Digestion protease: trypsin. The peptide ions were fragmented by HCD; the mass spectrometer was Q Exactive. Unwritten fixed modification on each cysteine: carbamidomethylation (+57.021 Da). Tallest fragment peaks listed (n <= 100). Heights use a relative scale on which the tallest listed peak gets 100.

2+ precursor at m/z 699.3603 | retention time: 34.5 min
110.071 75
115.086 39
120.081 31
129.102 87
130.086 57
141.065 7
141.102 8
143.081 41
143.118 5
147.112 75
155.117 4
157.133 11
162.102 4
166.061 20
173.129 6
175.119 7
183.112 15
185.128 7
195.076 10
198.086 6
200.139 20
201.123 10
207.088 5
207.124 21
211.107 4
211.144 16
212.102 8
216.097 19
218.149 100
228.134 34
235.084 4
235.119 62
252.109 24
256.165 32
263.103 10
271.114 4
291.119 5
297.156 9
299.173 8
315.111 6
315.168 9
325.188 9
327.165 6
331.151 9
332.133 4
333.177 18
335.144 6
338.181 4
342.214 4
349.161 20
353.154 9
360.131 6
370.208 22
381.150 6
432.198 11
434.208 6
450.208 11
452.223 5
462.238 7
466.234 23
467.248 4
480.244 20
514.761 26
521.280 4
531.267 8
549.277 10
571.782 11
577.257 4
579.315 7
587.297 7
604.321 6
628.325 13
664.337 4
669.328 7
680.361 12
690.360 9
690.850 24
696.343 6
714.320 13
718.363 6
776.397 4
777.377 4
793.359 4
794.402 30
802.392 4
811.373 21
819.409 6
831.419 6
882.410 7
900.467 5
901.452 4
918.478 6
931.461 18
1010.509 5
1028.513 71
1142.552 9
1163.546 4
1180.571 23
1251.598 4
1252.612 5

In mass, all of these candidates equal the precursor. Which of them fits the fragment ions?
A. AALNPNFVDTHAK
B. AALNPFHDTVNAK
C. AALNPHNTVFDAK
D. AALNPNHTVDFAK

Choose C, AALNPHNTVFDAK. Match counts for b and y ions: 14 for A, 14 for B, 23 for C and 20 for D.

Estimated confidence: high
Matched peaks: y1 at 147.11, y2 at 218.15, y3 at 333.18, y4 at 480.24, y5 at 579.32, y6 at 680.36, y7 at 794.40, y8 at 931.46, y8^2+ at 466.23, y9 at 1028.51, y9^2+ at 514.76, y10 at 1142.55, y10^2+ at 571.78, y11^2+ at 628.33, b2 at 143.08, b3 at 256.17, b4 at 370.21, b6 at 604.32, b7 at 718.36, b8 at 819.41, b9 at 918.48, b11 at 1180.57, b12 at 1251.60, y1-H2O at 129.10, y1-NH3 at 130.09, y2-H2O at 200.14, y2-NH3 at 201.12, y3-H2O at 315.17, y4-H2O at 462.24, y7-H2O at 776.40, y7-NH3 at 777.38, y9-H2O at 1010.51, b6-NH3 at 587.30, b9-H2O at 900.47, b9-NH3 at 901.45, b11-NH3 at 1163.55, a2 at 115.09, a4 at 342.21, parent-H2O^2+ at 690.36, parent-NH3^2+ at 690.85, int AL-CO at 157.13, int AL at 185.13, int NT-H2O at 198.09, int PH-CO at 207.12, int NP at 212.10, int NT at 216.10, int LN at 228.13, int PH at 235.12, int HN at 252.11, int FD at 263.10, int ALN at 299.17, int LNP at 325.19, int HNT-H2O at 335.14, int NPH at 349.16, int HNT at 353.15, int PHNT at 450.21, int HNTV at 452.22, int PHNTV at 549.28, int PHNTVF at 696.34, imm. H at 110.07, imm. F at 120.08, b12 iso1 at 1252.61